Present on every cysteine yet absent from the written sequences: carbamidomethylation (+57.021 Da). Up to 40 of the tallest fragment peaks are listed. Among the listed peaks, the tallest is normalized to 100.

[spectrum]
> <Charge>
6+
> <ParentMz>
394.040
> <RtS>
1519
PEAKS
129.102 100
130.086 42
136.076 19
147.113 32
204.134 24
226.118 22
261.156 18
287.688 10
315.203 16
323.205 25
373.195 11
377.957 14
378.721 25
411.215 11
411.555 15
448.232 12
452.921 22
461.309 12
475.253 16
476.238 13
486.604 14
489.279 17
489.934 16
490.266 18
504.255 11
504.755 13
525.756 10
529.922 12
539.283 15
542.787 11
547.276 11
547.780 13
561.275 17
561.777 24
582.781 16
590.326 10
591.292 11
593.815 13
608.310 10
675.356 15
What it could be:
#1 LLRHHYEQHQEDQARTLGK | probable
Bonds covered: 7 of 18
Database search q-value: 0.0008
Source protein: Chromodomain-helicase-DNA-binding protein Mi-2 homolog isoform X1 (LOC113504594, A0A7E5WPT3)
Observed mass: 2358.196 Da
Peak labels:
  147.113 y1
  204.134 y2
  287.688 y5 2+
  323.205 y6 2+
  475.253 b7 2+
  539.283 b8 2+
  448.232 b10 3+
  129.102 y1-H2O
  130.086 y1-NH3
  378.721 y7-NH3 2+
  136.076 immonium Y

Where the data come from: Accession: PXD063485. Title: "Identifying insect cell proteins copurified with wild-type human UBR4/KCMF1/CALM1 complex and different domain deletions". The biological source of the sample is Trichoplusia ni. Experimental condition: strain: High Five cells; material: purified recombinant human UBR4/KCMF1/CALM1 complex with copurified insect proteins; extract: HisTrap affinity and size-exclusion purification. enzyme=trypsin. The mass spectrometer used was Orbitrap Exploris 480, with HCD as the fragmentation method.